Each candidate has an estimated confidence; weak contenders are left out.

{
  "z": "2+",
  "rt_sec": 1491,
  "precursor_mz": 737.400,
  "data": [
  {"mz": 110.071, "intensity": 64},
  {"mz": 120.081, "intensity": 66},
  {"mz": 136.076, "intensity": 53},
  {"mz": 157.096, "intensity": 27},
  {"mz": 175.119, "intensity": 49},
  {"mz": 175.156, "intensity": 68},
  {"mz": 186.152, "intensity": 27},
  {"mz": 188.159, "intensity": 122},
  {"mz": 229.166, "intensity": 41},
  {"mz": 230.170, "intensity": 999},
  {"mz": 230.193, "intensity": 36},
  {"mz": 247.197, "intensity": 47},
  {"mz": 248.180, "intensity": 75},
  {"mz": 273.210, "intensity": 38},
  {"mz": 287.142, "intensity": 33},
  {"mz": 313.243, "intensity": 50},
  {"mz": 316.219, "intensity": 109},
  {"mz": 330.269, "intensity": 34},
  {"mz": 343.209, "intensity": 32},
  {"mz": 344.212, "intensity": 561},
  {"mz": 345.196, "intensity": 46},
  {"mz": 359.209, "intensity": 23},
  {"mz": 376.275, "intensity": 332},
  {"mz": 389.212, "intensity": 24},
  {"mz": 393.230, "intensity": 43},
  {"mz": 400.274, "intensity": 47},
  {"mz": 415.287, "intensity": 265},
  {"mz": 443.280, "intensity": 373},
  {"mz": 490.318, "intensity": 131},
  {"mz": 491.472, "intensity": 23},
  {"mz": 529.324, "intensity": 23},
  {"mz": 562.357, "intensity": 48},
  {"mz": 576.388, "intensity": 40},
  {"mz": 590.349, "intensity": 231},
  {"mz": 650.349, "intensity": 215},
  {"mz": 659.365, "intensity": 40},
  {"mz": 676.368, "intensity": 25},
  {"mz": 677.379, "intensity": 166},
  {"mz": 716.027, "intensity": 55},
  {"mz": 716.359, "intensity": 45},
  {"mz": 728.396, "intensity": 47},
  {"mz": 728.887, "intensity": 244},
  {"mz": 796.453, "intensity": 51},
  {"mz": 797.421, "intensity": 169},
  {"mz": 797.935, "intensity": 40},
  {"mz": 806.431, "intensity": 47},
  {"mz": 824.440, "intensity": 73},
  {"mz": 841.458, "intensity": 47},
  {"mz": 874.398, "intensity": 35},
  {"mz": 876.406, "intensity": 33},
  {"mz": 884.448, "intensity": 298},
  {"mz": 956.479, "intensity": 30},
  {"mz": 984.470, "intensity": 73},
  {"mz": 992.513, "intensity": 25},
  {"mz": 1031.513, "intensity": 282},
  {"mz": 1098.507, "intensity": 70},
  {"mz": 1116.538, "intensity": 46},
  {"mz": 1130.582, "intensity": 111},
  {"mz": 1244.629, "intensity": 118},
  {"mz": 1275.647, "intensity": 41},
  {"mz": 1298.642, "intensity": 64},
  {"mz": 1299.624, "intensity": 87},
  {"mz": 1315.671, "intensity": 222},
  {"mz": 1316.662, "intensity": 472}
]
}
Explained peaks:
ion	m/z
Imm-F	120.08
whole tag	230.17
a1	316.22
b1	344.21
y1	376.28
a2	415.29
b2	443.28
y2	490.32
a3	562.36
b3	590.35
y3	650.35
b4-H2O	659.37
b4	677.38
parent-H2O²⁺	728.40
parent-NH3²⁺	728.89
a5	796.45
y4	797.42
b5-H2O	806.43
b5	824.44
y5	884.45
a6	956.48
b6	984.47
y6	1031.51
y7	1130.58
Rank 1: [TMT6plex]-NVFSFC[Carbamidomethyl]NK[TMT6plex] 0.99
Chemical formula: C61[13C]8H106N14[15N]2O17S
Theoretical neutral mass: 1472.7852 Da
Intensity explained: 67%
Species: Gallus gallus
Residues whose order the peaks leave open: none

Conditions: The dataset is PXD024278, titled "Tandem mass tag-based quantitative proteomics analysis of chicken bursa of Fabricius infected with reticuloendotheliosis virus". Source organism: Gallus gallus. Protease for the digest: trypsin. MS instrument: Q Exactive Plus | fragmentation: HCD.